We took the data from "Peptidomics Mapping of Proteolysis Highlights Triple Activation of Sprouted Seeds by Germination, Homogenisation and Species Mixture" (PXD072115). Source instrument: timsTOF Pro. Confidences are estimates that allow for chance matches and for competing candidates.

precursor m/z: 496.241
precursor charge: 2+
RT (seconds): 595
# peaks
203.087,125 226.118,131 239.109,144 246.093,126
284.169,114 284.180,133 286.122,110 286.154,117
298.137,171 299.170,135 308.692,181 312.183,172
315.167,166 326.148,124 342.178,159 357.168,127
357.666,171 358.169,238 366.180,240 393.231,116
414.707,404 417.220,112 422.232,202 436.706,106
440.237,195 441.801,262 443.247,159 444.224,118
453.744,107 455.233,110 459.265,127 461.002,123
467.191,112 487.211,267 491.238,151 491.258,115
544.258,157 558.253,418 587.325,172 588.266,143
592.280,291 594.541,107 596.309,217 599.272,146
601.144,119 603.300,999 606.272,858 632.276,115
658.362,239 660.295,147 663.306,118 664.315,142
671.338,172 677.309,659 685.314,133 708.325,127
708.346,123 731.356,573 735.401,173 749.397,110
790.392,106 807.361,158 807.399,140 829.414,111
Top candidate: YPQYQHR
P(correct): 99%
Alternatives: none in contention
PTMs: none | Monoisotopic mass: 990.4672 Da | Bond coverage: 5 of 6 | Protein match: P24 oleosin (LOC101509783, A0A1S2XJM3) | Residues: 34-40 | Taxon: Cicer arietinum | Measured neutral mass: 990.467 Da | Order taken from the database: H6-R7
Fragment matches: [(312.183, "y2"), (440.237, "y3"), (603.300, "y4"), (731.356, "y5"), (366.180, "y5++"), (414.707, "y6++"), (357.666, "y5-NH3++")]